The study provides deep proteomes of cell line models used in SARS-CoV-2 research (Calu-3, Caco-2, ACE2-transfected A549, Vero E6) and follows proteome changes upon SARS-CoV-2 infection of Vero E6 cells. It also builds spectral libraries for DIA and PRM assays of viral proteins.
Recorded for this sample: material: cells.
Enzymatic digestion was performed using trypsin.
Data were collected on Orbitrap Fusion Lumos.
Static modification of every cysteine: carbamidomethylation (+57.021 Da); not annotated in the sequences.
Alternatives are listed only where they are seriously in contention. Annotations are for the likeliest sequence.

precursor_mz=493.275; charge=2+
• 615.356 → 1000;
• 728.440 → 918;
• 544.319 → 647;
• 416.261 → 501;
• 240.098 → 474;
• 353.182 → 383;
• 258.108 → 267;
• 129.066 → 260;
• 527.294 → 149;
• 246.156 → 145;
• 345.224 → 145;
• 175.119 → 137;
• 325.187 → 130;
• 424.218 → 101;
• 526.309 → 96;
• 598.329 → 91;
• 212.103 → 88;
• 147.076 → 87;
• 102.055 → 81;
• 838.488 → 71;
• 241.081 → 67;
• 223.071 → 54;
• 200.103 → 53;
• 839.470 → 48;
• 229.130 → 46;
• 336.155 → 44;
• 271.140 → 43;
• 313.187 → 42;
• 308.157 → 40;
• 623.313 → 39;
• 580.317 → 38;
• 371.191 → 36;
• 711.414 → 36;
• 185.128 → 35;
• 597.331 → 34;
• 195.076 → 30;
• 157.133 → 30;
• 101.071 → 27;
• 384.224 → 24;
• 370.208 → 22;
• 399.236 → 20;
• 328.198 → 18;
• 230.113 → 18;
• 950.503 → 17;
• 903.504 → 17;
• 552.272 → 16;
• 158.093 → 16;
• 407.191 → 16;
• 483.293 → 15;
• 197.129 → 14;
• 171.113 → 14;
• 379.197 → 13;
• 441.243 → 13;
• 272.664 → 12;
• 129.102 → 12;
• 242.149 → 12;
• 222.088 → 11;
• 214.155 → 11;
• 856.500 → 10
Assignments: Imm-Q = 101.071, a1 = 102.055, internal LA-CO = 157.133, y1-NH3 = 158.093, internal AV = 171.113, y1 = 175.119, internal LA = 185.128, internal AQ = 200.103, internal QL-CO = 214.155, y2-NH3 = 229.130, a2 = 230.113, b2-H2O = 240.098, b2-NH3 = 241.081, internal QL = 242.149, y2 = 246.156, b2 = 258.108, internal AQA = 271.140, y5++ = 272.664, internal QLA = 313.187, y3-NH3 = 328.198, y3 = 345.224, b3-H2O = 353.182, internal AQAV = 370.208, b3 = 371.191, internal LAQA = 384.224, y4-NH3 = 399.236, y4 = 416.261, b4-H2O = 424.218, internal QLAQ = 441.243, y5-NH3 = 527.294, y5 = 544.319, b5-H2O = 552.272, y6-NH3 = 598.329, y6 = 615.356, b6-H2O = 623.313, y7-NH3 = 711.414, y7 = 728.440, y8-NH3 = 839.470, y8 = 856.500
Hits:
1. EQLAQAVAR [high]
Modifications: none
Calculated mass: 984.5352 Da
Explained intensity: 84%
Cleavages seen: 8 of 8
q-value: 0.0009
Observed mass: 984.535 Da